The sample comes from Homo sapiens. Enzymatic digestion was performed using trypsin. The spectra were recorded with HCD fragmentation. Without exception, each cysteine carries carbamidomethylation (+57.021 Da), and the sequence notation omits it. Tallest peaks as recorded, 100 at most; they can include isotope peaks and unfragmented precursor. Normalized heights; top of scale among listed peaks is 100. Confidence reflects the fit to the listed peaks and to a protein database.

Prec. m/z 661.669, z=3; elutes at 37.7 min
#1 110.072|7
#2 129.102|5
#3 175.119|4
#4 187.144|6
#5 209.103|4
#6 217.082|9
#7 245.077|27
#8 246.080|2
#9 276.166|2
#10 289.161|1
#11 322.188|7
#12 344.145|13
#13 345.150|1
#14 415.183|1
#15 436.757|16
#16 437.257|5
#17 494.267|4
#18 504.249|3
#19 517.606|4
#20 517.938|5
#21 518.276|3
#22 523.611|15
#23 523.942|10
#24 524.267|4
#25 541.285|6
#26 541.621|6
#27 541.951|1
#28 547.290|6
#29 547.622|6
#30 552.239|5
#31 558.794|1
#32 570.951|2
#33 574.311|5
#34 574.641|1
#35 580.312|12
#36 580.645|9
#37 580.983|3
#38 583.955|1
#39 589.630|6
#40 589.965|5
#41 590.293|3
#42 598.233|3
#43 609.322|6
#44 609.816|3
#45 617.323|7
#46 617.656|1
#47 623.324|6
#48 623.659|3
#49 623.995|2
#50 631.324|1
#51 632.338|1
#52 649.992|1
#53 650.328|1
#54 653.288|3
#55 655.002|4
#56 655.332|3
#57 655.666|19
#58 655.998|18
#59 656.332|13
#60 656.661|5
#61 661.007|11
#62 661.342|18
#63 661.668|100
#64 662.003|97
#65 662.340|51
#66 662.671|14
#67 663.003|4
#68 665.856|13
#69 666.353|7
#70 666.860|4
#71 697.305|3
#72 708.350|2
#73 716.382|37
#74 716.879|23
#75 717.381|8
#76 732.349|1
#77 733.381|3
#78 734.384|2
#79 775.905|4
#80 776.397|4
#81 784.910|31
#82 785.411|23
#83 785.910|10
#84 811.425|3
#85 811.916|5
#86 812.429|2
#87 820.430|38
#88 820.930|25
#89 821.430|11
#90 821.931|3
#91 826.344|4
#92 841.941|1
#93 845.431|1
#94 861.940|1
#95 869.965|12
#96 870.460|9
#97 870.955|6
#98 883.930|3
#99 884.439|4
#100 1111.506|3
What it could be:
* DEVAHTLTEN(deam)RVLQNSR | 0.99
Modified residues: deamidation on N10 | Formula: C81H135N27O31 | Share of listed intensity explained: 80% | Cleavages seen: 12 of 16 | Protein match: RAC-alpha serine/threonine-protein kinase (AKT1, P31749) | Location: 190-206 | Order not shown by the fragments: R11-L13, Q14-S16
Interpreted peaks:
* 110.072 = Imm-H
* 175.119 = y(1)
* 209.103 = int(AH)
* 217.082 = a(2)
* 245.077 = b(2)
* 246.080 = b(2) isotope
* 344.145 = b(3)
* 345.150 = b(3) isotope
* 415.183 = b(4)
* 436.757 = y(7) 2+
* 437.257 = y(7) 2+ isotope
* 494.267 = y(8) 2+
* 504.249 = y(4)
* 547.290 = y(14) 3+
* 547.622 = y(14) 3+ isotope
* 552.239 = b(5)
* 558.794 = y(9) 2+
* 580.312 = y(15) 3+
* 580.645 = y(15) 3+ isotope
* 580.983 = y(15) 3+ 2nd isotope
* 609.322 = y(10) 2+
* 623.324 = y(16) 3+
* 623.659 = y(16) 3+ isotope
* 623.995 = y(16) 3+ 2nd isotope
* 653.288 = b(6)
* 655.666 = prec-H2O 3+
* 655.998 = prec-H2O 3+ isotope
* 656.332 = prec-H2O 3+ 2nd isotope
* 656.661 = prec-H2O 3+ 3rd isotope
* 661.668 = prec 3+
* 662.003 = prec 3+ isotope
* 662.340 = prec 3+ 2nd isotope
* 662.671 = prec 3+ 3rd isotope
* 665.856 = y(11) 2+
* 666.353 = y(11) 2+ isotope
* 666.860 = y(11) 2+ 2nd isotope
* 716.382 = y(12) 2+
* 716.879 = y(12) 2+ isotope
* 717.381 = y(12) 2+ 2nd isotope
* 775.905 = y(13)-H2O 2+
* 776.397 = y(13)-NH3 2+
* 784.910 = y(13) 2+
* 785.411 = y(13) 2+ isotope
* 785.910 = y(13) 2+ 2nd isotope
* 811.425 = y(14)-H2O 2+
* 811.916 = y(14)-NH3 2+
* 820.430 = y(14) 2+
* 820.930 = y(14) 2+ isotope
* 821.430 = y(14) 2+ 2nd isotope
* 821.931 = y(14) 2+ 3rd isotope
* 869.965 = y(15) 2+
* 870.460 = y(15) 2+ isotope
* 870.955 = y(15) 2+ 2nd isotope
* 1111.506 = b(10)